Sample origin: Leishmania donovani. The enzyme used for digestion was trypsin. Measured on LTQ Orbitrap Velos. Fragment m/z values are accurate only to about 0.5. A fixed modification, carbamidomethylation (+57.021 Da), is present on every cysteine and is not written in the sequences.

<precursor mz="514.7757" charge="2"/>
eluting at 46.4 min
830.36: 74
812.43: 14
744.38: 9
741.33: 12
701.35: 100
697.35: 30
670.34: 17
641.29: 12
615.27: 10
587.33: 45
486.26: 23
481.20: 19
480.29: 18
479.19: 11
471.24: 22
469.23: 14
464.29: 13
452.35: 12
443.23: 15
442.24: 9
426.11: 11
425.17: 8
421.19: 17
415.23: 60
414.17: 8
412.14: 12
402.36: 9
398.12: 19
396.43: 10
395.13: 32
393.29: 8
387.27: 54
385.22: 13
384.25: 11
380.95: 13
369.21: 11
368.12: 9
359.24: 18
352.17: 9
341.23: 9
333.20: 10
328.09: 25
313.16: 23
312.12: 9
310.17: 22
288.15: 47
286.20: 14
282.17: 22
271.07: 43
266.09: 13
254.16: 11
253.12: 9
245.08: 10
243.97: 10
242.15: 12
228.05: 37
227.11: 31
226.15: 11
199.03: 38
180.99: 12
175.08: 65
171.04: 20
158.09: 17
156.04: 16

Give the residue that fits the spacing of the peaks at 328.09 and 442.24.
Taking the difference yields 114.15, in agreement with asparagine (N), residue mass 114.04.

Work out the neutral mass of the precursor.
A neutral mass of 1027.537 Da follows from (m/z − 1.00728) × 2.

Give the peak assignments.
175.08 y1 +R; 288.15 y2 +L; 387.27 y3 +V; 587.33 y5 +AE; 701.35 y6 +N; 830.36 y7 +E; 464.29 y8^2 +P; 199.03 b2 +TP; 328.09 b3 +E; 442.24 b4 +N; 741.33 b7 +AEV; 158.09 y1-17; 369.21 y3-18; 812.43 y7-18; 180.99 b2-18; 310.17 b3-18; 425.17 b4-17; 171.04 a2

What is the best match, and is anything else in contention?
TPENAEVLR (prob. 0.99)

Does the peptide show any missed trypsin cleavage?
Count: 0.

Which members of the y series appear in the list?
y1, y2, y3, y5, y6, y7 and y8.

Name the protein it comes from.
Carnitine O-acetyltransferase, mitochondrial (CGC21_28205, A0A3Q8IRB8), residues 253 to 261; number of other genes with the same peptide: 1.

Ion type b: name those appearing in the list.
b2, b3, b4 and b7.